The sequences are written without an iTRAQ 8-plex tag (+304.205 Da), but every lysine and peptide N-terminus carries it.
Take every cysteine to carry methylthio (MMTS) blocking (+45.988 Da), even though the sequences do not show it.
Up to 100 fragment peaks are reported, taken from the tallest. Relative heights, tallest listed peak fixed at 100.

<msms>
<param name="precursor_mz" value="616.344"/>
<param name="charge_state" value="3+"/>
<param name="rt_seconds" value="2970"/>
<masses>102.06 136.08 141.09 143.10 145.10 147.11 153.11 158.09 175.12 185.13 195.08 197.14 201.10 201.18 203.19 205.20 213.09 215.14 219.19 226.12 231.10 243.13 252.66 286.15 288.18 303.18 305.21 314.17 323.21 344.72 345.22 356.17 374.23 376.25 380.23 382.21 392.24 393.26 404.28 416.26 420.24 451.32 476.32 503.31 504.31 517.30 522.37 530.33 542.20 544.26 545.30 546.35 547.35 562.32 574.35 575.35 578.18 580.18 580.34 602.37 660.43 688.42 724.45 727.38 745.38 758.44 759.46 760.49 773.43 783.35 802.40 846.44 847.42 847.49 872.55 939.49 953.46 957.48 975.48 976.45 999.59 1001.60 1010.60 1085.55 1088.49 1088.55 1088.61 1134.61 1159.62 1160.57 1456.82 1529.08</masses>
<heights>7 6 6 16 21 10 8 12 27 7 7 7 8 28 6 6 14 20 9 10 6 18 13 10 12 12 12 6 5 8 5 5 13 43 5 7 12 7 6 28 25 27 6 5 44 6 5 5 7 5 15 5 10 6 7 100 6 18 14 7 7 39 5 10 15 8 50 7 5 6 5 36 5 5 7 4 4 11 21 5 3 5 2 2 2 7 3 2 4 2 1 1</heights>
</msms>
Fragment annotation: 175.12 (y(1)); 303.18 (y(2)); 416.26 (y(3)); 545.30 (y(4)); 745.38 (y(6)); 846.44 (y(7)); 975.48 (y(8)); 1088.55 (y(9)); 1159.62 (y(10)); 376.25 (b(1)); 504.31 (b(2)); 575.35 (b(3)); 688.42 (b(4)); 759.46 (b(5)); 872.55 (b(6)); 1001.60 (b(7)); 158.09 (y(1)-NH3); 286.15 (y(2)-NH3); 727.38 (y(6)-H2O); 957.48 (y(8)-H2O); 476.32 (a(2)); 547.35 (a(3)); 185.13 (int(AL)); 215.14 (int(IE-CO)); 243.13 (int(IE)); 314.17 (int(AIE)); 305.21 (tag ion)
Assignment: AQALAIETEAELQR
Confidence: confident
Other possibilities: -
Share of listed intensity explained: 53% | Source protein: Major vault protein (MVP, Q14764) | Measured neutral mass: 1846.010 Da | Residues the ladder does not order: E9-A10

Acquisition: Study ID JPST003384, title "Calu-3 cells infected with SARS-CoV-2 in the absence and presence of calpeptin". The sample was obtained from Homo sapiens. Sample conditions: strain: Calu-3; material: cells. Protease for the digest: trypsin. MS used: TripleTOF 5600.